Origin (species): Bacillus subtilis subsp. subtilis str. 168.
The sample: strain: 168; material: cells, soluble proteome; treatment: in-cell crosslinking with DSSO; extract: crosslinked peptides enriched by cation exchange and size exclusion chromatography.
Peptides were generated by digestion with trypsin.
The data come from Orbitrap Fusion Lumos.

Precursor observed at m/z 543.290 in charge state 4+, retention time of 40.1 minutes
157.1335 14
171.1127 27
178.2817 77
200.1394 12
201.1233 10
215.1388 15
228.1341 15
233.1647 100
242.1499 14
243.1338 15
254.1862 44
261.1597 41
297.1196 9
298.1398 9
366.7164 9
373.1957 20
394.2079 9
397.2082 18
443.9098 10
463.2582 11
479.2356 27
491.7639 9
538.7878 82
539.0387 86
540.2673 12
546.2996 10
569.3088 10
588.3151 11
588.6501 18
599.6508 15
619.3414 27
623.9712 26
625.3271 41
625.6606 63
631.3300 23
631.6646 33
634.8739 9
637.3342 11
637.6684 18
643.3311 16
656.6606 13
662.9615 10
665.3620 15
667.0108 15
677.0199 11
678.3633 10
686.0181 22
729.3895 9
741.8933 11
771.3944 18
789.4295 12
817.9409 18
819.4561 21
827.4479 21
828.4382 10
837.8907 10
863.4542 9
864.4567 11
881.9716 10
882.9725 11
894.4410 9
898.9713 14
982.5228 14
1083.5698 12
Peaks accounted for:
619.34	y5
366.72	y6²⁺ +L
819.46	y7 +S
982.52	y8 +Y
491.76	y8²⁺
1083.57	y9 +T
741.89	y13²⁺
637.33	y18³⁺
261.16	b2 +FL
789.43	y14-H2O²⁺
817.94	y15-H2O²⁺
881.97	y17-H2O²⁺
233.16	a2
538.79	p-H2O⁴⁺
539.04	p-NH3⁴⁺
242.15	AGL internal
637.67	y18³⁺ iso1
Interpretation: FLEGAGLSQAITYSLTNEKK
Assignment confidence: high
Modified residues: none
Formula: C97H156N24O32
Calculated mass: 2169.1317 Da
From protein: Phenylalanine--tRNA ligase beta subunit (pheT, P17922)
Organism: Bacillus subtilis